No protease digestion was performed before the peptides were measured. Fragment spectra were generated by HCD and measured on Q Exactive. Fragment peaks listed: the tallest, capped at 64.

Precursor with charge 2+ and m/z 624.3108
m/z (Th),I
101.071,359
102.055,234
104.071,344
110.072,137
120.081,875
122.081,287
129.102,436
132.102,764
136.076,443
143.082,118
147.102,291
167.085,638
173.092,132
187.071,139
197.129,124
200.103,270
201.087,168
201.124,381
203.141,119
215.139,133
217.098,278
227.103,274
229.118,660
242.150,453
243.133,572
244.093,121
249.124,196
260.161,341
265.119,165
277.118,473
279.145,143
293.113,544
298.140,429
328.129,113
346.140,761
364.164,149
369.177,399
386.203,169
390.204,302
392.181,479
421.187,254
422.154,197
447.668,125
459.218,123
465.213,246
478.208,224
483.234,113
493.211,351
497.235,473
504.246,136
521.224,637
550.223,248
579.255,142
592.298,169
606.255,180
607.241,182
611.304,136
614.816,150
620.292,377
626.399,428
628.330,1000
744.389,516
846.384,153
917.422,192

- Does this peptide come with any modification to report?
  No modification to report.

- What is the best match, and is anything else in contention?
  {"VEYEVPEAAQL": "99%"}

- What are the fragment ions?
    132.102 y1+
  260.161 y2+
  628.330 y6+
  229.118 b2+
  392.181 b3+
  521.224 b4+
  620.292 b5+
  846.384 b7+
  917.422 b8+
  242.150 y2-H2O+
  243.133 y2-NH3+
  611.304 y6-NH3+
  201.124 a2+
  592.298 a5+
  298.140 int(PEA)
  369.177 int(PEAA)
  422.154 int(EYE)
  497.235 int(PEAAQ)
  101.071 immonium Q
  102.055 immonium E
  136.076 immonium Y

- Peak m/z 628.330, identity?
  The peak at m/z 628.330 belongs to y6+, i.e. the last 6 residues (PEAAQL), charge 1+.

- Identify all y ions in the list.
  y1, y2 and y6.

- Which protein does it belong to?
  Poly(U)-binding-splicing factor PUF60 (PUF60, Q9UHX1), residues 175 to 185.

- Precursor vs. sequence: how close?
  -0.9 ppm, based on a calculated m/z of 624.3113.